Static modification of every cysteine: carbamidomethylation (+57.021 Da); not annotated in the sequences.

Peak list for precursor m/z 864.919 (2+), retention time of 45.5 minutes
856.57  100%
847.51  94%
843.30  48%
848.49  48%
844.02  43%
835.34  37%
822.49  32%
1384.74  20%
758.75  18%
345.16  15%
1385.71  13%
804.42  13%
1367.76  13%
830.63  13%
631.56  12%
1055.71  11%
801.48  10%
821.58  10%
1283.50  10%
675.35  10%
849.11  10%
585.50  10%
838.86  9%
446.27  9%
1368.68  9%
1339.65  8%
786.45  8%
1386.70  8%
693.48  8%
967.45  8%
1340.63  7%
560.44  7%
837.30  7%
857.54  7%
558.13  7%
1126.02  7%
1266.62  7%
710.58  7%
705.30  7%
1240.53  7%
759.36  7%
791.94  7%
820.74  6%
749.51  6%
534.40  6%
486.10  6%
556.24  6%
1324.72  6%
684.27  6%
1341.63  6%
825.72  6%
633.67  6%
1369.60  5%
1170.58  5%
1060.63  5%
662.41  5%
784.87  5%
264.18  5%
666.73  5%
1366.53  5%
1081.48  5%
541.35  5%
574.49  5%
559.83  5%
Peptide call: (carb)-RASQTSYFNANTPTK (speculative)
Measured neutral mass: 1727.823 Da
Ions assigned:
y3 345.16
y4 446.27
y5 560.44
y6 631.56
y9 1055.71
b4 486.10
b7 837.30
b10 2+ 585.50
b11 1283.50
b12 1384.74
b8-NH3 967.45
b9-NH3 1081.48
b11-NH3 1266.62
b12-H2O 1366.53
b12-NH3 1367.76
b12-NH3 M+1 1368.68
b12 M+1 1385.71

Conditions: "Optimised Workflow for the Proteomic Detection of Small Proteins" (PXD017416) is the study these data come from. Origin (species): Bacillus subtilis subsp. subtilis str. 168. Conditions of this sample: strain: 168 trp+; material: cells; extract: Lys-C digest; method: LTQ Orbitrap Elite, CID. Fragmentation technique: CID. Fragment tolerance: 0.5 m/z.